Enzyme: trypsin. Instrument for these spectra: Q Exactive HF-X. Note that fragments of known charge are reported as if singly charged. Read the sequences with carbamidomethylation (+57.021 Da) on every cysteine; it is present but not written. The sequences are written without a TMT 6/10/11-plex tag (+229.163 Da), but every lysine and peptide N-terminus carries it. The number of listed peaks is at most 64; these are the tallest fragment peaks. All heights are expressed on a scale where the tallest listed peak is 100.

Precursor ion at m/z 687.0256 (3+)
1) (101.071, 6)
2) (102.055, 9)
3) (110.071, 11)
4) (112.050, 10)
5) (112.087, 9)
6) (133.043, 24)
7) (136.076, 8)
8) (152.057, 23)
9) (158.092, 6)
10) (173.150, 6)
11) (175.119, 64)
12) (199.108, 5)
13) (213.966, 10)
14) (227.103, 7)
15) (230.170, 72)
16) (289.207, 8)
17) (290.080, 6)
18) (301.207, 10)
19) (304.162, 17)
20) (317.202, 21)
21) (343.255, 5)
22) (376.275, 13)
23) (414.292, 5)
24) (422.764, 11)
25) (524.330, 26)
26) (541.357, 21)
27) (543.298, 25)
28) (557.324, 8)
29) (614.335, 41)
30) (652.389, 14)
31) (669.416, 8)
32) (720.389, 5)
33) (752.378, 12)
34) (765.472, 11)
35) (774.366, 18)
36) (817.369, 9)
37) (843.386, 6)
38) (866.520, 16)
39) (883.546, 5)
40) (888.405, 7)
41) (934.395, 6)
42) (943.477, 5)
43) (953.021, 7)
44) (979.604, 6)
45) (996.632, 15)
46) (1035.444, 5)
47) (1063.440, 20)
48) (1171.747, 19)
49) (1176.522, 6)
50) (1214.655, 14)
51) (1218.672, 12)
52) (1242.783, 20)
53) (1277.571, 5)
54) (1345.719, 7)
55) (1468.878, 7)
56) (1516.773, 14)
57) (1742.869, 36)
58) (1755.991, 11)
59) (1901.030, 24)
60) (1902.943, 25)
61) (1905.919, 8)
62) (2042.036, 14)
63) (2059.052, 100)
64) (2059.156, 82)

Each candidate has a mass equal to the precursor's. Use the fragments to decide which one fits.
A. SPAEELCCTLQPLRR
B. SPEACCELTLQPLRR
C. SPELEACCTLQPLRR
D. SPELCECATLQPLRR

Candidate B: SPEACCELTLQPLRR. Matched b and y fragment ions: 9 for A, 15 for B, 10 for C and 10 for D.

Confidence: 0.99
Fragment assignments: Imm-Q at 101.071; Imm-E at 102.055; Imm-R-NH3 at 112.087; Imm-C(cam) at 133.043; y1-NH3 at 158.092; y1 at 175.119; whole tag at 230.170; a1 at 289.207; b1 at 317.202; y4-NH3 at 524.330; y4 at 541.357; b3 at 543.298; b4 at 614.335; y5-NH3 at 652.389; y5 at 669.416; y6-NH3 at 765.472; b5 at 774.366; y7-NH3 at 866.520; y7 at 883.546; b6 at 934.395; y8-NH3 at 979.604; y8 at 996.632; a7 at 1035.444; b7 at 1063.440; b8 at 1176.522; b9 at 1277.571; y12 at 1516.773; y14 at 1742.869; prec at 2059.052